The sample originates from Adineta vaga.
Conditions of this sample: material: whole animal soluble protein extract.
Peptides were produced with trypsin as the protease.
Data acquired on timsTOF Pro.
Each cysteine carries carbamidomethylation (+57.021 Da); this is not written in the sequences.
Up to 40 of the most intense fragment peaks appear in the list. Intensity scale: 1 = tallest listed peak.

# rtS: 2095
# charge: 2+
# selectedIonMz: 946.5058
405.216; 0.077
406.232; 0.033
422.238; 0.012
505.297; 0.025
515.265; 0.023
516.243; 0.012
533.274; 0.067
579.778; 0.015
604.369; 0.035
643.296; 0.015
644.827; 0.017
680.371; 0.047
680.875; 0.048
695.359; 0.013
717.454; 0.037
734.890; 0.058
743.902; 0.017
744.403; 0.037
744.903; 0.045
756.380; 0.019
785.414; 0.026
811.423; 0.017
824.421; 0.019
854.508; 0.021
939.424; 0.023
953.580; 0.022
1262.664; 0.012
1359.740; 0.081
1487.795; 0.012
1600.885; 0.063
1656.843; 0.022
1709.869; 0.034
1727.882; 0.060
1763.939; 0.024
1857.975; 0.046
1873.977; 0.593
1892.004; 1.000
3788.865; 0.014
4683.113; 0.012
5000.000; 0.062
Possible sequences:
1. QYIQPGHDVHIVVTSAK	0.99
Modified residues: none
Chemical formula: C85H134N24O25
Calculated mass: 1890.9952 Da
Mass error: +1.0 ppm
Share of listed intensity explained: 71%
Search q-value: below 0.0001
Peak labels: 1892.00 is parent; 1359.74 is y13; 405.22 is b3; 533.27 is b4; 1600.89 is y15; 1727.88 is b16-H2O; 734.89 is b13-H2O 2+; 680.88 is y13 2+ 13C; 680.37 is y13 2+; 744.90 is y14 2+ 13C; 744.40 is y14 2+; 717.45 is y7; 604.37 is y6; 406.23 is y4; 785.41 is b14-H2O 2+; 505.30 is y5; 1763.94 is y16; 515.27 is b4-H2O; 939.42 is b8; 953.58 is y9; 1656.84 is b15-H2O; 854.51 is y8; 824.42 is b7; 743.90 is b13 2+; 644.83 is b11 2+; 579.78 is b10-NH3 2+; 643.30 is internal PGHDVH; 1487.80 is y14; 516.24 is b4-NH3; 1262.66 is y12